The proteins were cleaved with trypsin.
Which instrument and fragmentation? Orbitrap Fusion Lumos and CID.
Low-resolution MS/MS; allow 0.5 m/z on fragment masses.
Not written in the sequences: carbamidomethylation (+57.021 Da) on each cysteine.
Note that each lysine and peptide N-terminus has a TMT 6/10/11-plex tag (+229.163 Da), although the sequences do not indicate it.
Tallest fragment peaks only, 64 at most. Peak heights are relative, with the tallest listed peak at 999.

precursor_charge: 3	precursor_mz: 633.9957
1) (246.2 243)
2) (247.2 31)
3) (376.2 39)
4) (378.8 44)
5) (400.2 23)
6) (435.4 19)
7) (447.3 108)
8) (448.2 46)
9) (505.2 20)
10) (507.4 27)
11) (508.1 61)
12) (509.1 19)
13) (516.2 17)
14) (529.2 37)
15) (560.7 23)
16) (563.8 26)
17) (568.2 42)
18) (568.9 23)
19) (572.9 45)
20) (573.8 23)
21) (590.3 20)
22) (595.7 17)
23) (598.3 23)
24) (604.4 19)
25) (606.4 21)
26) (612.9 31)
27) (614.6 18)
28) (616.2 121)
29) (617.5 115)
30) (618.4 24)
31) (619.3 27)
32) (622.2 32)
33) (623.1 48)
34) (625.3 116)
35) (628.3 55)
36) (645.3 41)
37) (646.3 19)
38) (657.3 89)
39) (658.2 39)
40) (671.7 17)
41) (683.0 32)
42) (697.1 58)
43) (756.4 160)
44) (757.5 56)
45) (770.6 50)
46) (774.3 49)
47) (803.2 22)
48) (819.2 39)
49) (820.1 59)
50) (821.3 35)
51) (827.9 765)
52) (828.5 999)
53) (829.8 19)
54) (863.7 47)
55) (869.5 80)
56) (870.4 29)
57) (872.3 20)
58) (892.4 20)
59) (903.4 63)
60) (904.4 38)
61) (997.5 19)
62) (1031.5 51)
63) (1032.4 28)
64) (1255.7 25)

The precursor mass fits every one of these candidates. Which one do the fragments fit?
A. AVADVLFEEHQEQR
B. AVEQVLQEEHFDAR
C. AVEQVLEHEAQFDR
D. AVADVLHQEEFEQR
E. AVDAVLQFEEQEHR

B: AVEQVLQEEHFDAR.

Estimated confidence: 99%
Peak assignments:
  246.2 y2
  400.2 b2
  529.2 b3
  572.9 y9^2
  619.3 b9-18^2
  645.3 y5
  646.3 y5 iso1
  657.3 b4
  658.2 b4 iso1
  697.1 b10^2
  756.4 b5
  757.5 b5 iso1
  770.6 b11^2
  774.3 y6
  827.9 b12^2
  869.5 b6
  870.4 b6 iso1
  903.4 y7
  904.4 y7 iso1
  997.5 b7
  1031.5 y8
  1032.4 y8 iso1
  1255.7 b9